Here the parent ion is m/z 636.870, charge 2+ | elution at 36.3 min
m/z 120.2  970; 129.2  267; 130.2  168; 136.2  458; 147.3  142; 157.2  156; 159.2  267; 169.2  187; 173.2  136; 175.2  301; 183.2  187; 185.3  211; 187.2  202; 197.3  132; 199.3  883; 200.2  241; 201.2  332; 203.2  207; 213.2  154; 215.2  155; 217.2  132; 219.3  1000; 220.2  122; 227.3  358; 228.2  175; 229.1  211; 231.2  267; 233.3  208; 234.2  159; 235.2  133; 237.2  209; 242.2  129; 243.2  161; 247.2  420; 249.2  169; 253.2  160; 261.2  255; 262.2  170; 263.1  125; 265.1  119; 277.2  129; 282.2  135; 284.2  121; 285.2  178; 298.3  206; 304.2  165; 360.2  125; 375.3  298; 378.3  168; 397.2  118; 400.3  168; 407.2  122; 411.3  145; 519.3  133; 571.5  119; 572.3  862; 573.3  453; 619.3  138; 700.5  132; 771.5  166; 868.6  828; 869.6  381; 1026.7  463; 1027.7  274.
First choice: FVGTPAEVALIR [99%]
Modified residues: none
Formula: C59H97N15O16
Protein: Mitochondrial 2-oxoglutarate/malate carrier protein (552016, A0A7M7RB38)
Protein positions: 115-126
Species: Apis mellifera
Specificity: one end was not made by the enzyme
Annotation: 219.3 = a2, 868.6 = y8, 1026.7 = y10, 247.2 = b2, 869.6 = y8 13C, 175.2 = y1, 1027.7 = y10 13C, 229.1 = b2-H2O, 771.5 = y7, 304.2 = b3, 157.2 = y1-H2O, 700.5 = y6, 571.5 = y5

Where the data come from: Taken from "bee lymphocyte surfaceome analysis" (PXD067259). Sample source (organism): Apis mellifera. Hemolymph hemocytes pelleted, washed with EDTA-DPBS or EDTA-ABC, cell-surface shaving with trypsin 1 h at 37°C, supernatant further digested 16 h, Omix tip cleanup; nano LC (uPAC column) on Orbitrap Exploris 240, 60 min DDA shotgun. Sample details: material: hemocytes; extract: cell-surface tryptic shaving peptides. Enzyme: trypsin. MS instrument: Orbitrap Exploris 240 | fragmentation: HCD. Fragment masses are of low resolution, good to about 0.5 m/z.